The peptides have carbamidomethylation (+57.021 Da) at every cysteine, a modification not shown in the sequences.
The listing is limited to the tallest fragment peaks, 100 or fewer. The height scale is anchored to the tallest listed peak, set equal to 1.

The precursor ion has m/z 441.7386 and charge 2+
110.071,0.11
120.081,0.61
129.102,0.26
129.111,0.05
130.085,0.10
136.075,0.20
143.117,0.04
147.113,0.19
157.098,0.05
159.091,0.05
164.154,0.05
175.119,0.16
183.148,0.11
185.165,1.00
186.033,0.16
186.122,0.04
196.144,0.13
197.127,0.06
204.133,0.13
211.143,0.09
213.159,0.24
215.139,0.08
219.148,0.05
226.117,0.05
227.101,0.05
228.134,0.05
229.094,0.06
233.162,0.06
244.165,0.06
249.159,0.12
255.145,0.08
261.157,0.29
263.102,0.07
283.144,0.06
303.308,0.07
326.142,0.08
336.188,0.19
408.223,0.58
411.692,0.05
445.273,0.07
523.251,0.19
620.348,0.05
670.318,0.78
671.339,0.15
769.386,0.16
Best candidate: LVFDFGGK - 99%
Elemental formula: C43H63N9O11
Bonds covered: 7 of 7
Identified fragments: y1 = 147.113, y2 = 204.133, y3 = 261.157, y4 = 408.223, y5 = 523.251, y6 = 670.318, y7 = 769.386, b2 = 213.159, y1-H2O = 129.102, y1-NH3 = 130.085, y2-H2O = 186.122, a2 = 185.165, internal-FD = 263.102, imm(F) = 120.081

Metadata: Digestion was done with trypsin. These are HCD spectra.